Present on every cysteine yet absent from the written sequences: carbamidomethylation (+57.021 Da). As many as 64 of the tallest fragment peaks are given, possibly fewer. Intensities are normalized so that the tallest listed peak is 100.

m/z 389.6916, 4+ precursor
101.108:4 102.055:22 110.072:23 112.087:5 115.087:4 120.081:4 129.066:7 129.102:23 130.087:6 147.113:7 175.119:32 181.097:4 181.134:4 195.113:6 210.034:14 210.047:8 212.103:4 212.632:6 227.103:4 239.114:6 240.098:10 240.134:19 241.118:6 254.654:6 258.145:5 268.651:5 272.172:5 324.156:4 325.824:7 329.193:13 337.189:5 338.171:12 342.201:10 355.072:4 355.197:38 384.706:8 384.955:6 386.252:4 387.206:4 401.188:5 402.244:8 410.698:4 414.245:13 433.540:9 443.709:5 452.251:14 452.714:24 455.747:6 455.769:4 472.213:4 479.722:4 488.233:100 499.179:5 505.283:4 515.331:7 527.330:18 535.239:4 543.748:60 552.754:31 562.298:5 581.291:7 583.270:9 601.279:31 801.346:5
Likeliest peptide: KEPPEAERFCHR
Probability: 99%
Other candidates: none
Modifications: only the fixed ones
Molecular formula: C66H102N22O20S
Theoretical neutral mass: 1554.7361 Da
Mass error: +0.7 ppm
Share of listed intensity explained: 65%
Protein's organism: Homo sapiens
Order not shown by the fragments: K1-E2, E7-F9, C10-H11
Marked peaks: y7^2+ at 488.233; y8-H2O^2+ at 543.748; b3 at 355.197; y1 at 175.119; y8^2+ at 552.754; y9^2+ at 601.279; y6^2+ at 452.714; imm(H) at 110.072; imm(E) at 102.055; b2-H2O at 240.134; b4 at 452.251; b3-NH3 at 338.171; y10^3+ at 433.540; b5 at 581.291; y7^3+ at 325.824; internal PP at 195.113; b2-NH3 at 241.118; imm(R-NH3) at 112.087; y9^3+ at 401.188; b3-H2O at 337.189; b2 at 258.145; y6-H2O^2+ at 443.709; y7-NH3^2+ at 479.722; internal EP at 227.103; y3 at 472.213; internal EPP at 324.156; imm(F) at 120.081; a1 at 101.108

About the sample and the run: The sample was sourced from Homo sapiens. Proteins were subjected to digestion with trypsin. Dissociation method: HCD.